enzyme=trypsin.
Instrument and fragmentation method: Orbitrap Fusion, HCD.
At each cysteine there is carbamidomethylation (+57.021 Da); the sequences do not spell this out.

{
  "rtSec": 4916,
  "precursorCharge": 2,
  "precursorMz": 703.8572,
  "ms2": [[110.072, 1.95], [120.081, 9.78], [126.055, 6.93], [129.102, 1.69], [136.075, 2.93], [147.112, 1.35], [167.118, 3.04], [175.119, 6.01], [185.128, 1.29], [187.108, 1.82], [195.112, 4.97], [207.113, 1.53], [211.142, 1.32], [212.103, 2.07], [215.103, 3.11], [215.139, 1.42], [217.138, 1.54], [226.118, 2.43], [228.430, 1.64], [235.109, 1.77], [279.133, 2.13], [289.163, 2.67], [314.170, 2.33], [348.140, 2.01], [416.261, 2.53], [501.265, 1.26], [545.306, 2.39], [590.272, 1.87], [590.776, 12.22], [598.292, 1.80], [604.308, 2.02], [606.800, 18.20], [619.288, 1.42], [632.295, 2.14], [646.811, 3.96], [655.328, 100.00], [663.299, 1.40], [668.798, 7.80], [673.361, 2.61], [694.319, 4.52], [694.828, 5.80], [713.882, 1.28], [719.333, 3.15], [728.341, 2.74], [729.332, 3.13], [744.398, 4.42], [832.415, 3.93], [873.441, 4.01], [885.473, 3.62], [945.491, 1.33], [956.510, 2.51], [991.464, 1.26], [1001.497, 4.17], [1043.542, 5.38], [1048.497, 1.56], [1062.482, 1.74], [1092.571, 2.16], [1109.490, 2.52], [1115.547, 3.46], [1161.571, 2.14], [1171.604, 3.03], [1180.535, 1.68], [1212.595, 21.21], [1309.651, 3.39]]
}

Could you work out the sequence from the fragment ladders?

The neutral mass is 1405.700 Da for the 2+ precursor at m/z 703.8572.

y series | from C-terminus | start H2O + H+ (19.018):
y1 175.119: +156.101 = R
y ion 416.261: +241.142 = a gap that may be L/I + Q (this step gives no order)
y ion 545.306: +129.045 = E
y ion 673.361: +128.055 = Q
y ion 744.398: +71.037 = A
y ion 873.441: +129.043 = E
y ion 1001.497: +128.056 = Q
y ion 1115.547: +114.050 = N
y ion 1212.595: +97.048 = P
y ion 1309.651: +97.056 = P
Gap from the last y ion to MH+: 97.06 = P

b series, N-terminal residue first, counted from a proton (1.007):
b2 195.112: +194.105 = perhaps P + P
b ion 1062.482: +867.370 = a gap, not read here
From: last b ion; to: whole peptide (MH+ - H2O); difference: 326.21 = a gap, not read here

Joining the ladders at b 1062.482 and y 416.261: 71.03 = A
Joining the ladders at b 1062.482 and y 175.119: 170.11 = a gap that may be A + V, or G + L/I (this step gives no order)

What the steps support is PPPNQEAQEA<gap 170.11>R; they leave the rest open.

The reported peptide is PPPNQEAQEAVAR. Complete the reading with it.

- VA: calculated 170.106, observed 170.11
The whole peptide comes to 1405.695 Da, against 1405.700 measured.

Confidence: 99%
What each peak is: 167.118 -> a2; 175.119 -> y1; 195.112 -> b2; 212.103 -> internal PN; 416.261 -> y4; 545.306 -> y5; 598.292 -> y11-NH3++; 606.800 -> y11++; 646.811 -> y12-NH3++; 655.328 -> y12++; 673.361 -> y6; 744.398 -> y7; 873.441 -> y8; 1001.497 -> y9; 1062.482 -> b10; 1115.547 -> y10; 1212.595 -> y11; 1309.651 -> y12